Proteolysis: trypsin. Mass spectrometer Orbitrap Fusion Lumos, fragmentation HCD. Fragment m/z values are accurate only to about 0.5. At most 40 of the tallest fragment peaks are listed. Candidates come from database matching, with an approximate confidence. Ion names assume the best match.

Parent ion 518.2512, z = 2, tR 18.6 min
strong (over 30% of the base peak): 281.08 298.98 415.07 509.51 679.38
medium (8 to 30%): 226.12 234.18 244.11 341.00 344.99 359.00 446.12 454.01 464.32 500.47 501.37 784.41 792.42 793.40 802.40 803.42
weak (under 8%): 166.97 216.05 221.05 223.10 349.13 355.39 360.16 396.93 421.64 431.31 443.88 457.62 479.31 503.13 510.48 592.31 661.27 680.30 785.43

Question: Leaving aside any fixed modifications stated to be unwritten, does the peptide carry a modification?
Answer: Modifications to report: none.

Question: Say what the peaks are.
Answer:
  509.51 prec-H2O^2
  679.38 y6
  234.18 y2
  792.42 y7
  784.41 b7-H2O
  454.01 y8^2
  802.40 b7
  793.40 y7 isotope
  244.11 b2
  464.32 y4
  226.12 b2-H2O
  446.12 y4-H2O
  680.30 y6 isotope
  592.31 y5
  349.13 y3
  396.93 y7^2
  661.27 y6-H2O

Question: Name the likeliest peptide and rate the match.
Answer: ENLSKDDSK
Conf.: high, 99%